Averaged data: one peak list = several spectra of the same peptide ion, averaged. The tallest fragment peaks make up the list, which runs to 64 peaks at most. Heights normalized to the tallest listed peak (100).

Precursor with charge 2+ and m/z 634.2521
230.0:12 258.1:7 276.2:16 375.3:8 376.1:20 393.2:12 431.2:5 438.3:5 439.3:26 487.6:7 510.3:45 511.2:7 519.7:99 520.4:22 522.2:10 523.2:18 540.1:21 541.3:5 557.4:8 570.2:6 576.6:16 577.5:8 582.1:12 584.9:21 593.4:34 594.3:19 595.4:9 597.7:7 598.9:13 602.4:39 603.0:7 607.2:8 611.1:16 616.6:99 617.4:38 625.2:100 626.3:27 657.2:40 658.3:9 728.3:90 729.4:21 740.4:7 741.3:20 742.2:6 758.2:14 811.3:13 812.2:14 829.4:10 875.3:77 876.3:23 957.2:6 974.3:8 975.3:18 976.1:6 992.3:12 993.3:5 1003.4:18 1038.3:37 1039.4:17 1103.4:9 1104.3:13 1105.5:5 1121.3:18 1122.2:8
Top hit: DNYM[+15.9949]AM[+15.9949]AYEK (0.99)
Mods: oxidation on M4 and oxidation on M6
Monoisotopic mass: 1266.4897 Da
Intensity explained: 65%
Cleavages seen: 9 of 9
Protein match: Fatty acid synthase subunit beta (fas1, Q9UUG0)
Position in protein: 1750-1759
Species: Schizosaccharomyces pombe
Order taken from the database: none
Marked peaks:
b2: 230.0
y2-H2O: 258.1
y2: 276.2
b3-NH3: 376.1
b3: 393.2
y7 2+: 438.3
y3: 439.3
y4: 510.3
y4 13C: 511.2
y8 2+: 519.7
b4-H2O: 522.2
b4-NH3: 523.2
b4: 540.1
y9 2+: 576.6
b5: 611.1
p-H2O 2+: 625.2
y5: 657.2
y5 13C: 658.3
y6: 728.3
y6 13C: 729.4
b6: 758.2
b7-H2O: 811.3
b7-NH3: 812.2
y7: 875.3
y7 13C: 876.3
b8-H2O: 974.3
b8-NH3: 975.3
b8: 992.3
b8 13C: 993.3
y8: 1038.3
y8 13C: 1039.4
b9-H2O: 1103.4
b9-NH3: 1104.3
b9-NH3 13C: 1105.5
b9: 1121.3
b9 13C: 1122.2

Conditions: Sample from Schizosaccharomyces pombe. The fragmentation method was CID. Expect fragment mass errors of up to 0.5 m/z.